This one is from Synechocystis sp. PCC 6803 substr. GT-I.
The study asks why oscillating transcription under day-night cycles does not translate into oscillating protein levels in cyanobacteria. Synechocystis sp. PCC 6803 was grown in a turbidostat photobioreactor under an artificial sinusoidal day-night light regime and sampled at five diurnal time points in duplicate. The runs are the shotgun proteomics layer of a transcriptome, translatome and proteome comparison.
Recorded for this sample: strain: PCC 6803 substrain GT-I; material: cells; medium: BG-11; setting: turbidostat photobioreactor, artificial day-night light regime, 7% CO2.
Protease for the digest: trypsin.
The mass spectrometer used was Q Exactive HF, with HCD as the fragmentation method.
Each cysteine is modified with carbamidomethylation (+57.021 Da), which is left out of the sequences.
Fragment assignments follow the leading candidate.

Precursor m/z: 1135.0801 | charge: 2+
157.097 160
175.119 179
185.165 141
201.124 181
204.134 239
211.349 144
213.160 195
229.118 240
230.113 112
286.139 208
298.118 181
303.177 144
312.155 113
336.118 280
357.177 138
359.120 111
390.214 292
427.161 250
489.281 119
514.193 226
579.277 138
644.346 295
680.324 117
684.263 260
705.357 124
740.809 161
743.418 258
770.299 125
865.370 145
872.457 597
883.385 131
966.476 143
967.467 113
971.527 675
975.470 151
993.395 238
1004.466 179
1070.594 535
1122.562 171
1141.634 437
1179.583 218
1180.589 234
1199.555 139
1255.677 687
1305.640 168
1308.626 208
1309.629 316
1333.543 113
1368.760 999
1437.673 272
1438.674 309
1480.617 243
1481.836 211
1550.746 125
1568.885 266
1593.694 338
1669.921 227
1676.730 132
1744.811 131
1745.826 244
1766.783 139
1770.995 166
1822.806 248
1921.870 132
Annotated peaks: 1368.760 -> y12+ | 1255.677 -> y11+ | 971.527 -> y8+ | 872.457 -> y7+ | 1070.594 -> y9+ | 1141.634 -> y10+ | 644.346 -> y5+ | 336.118 -> b3+ | 1568.885 -> y14+ | 743.418 -> y6+ | 229.118 -> internal VE | 1669.921 -> y15+ | 1481.836 -> y13+ | 201.124 -> internal SI | 175.119 -> y1+ | 303.177 -> y2+ | 1199.555 -> b11+ | 883.385 -> b8-H2O+ | 770.299 -> b7-H2O+
Call: DYGYTTSILNAVVEVNQVQR
Assignment confidence: secure
Bond coverage: 14 of 19; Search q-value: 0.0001